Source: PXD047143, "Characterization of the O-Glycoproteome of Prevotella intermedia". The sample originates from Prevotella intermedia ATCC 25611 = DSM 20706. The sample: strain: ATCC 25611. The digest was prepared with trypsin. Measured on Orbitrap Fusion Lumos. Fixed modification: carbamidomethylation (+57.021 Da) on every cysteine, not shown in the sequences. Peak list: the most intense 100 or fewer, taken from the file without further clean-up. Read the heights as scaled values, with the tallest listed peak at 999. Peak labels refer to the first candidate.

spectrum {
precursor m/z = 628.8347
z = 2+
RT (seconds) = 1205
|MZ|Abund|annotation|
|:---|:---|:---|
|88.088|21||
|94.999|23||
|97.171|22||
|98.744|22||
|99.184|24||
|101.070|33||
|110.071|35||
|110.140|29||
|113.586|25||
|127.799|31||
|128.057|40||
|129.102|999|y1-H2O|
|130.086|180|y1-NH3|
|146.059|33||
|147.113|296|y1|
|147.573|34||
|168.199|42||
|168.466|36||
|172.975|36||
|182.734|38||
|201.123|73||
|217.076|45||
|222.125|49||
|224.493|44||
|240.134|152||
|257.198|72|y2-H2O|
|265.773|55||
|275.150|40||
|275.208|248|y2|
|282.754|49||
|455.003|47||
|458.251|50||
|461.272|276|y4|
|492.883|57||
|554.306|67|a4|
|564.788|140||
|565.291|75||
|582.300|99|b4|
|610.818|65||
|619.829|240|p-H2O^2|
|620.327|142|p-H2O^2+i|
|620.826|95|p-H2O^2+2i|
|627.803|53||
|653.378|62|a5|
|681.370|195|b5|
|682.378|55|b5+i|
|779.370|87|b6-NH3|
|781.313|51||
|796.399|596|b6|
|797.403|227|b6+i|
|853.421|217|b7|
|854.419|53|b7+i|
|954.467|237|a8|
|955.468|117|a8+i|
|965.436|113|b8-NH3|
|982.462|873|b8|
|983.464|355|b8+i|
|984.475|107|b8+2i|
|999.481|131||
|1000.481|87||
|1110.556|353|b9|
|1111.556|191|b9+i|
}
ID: RYYVVDGEKK
Probability correct: 99%
Calculated monoisotopic mass: 1255.6561 Da | Precursor mass error: -1.0 ppm | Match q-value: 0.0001 | Measured neutral mass: 1255.655 Da